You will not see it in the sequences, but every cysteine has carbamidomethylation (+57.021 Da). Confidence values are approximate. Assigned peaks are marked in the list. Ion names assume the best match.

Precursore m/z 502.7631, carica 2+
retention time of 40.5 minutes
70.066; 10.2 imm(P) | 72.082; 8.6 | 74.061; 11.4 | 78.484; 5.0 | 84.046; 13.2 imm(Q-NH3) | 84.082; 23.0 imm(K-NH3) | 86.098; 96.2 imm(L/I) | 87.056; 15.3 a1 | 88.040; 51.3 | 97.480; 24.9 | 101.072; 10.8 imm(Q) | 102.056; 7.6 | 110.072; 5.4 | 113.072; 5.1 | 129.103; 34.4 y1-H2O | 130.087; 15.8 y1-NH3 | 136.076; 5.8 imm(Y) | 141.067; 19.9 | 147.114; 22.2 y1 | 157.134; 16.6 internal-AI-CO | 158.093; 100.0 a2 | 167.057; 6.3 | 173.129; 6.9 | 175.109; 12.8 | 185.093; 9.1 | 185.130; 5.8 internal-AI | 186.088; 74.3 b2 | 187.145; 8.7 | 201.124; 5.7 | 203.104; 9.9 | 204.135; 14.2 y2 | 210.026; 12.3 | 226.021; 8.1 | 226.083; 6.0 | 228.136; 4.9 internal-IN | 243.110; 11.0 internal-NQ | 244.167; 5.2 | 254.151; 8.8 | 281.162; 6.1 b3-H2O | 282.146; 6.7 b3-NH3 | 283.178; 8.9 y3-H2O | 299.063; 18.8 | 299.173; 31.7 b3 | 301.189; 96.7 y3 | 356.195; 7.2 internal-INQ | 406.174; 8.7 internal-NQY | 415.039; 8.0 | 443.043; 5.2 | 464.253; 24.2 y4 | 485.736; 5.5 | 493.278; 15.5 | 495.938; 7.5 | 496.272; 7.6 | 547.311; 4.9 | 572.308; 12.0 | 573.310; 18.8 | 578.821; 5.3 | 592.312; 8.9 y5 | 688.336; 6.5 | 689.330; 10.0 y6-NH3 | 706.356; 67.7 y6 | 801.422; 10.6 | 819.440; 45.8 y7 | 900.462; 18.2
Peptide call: NAINQYPGK - 0.99
Elemental formula: C44H69N13O14; Theoretical neutral mass: 1003.5087 Da; Precursor error: +2.9 ppm; Explained intensity: 68%; Bonds covered: 7 of 8; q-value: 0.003; Observed mass: 1003.512 Da; Order taken from the database: N1-A2

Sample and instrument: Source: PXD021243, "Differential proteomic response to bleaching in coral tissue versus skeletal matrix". Experimental condition: organism: Montipora capitata; material: skeletal matrix; treatment: non-bleached. Digestion of the proteins employed trypsin. For these measurements the instrument was Q Exactive and fragmentation was done by HCD.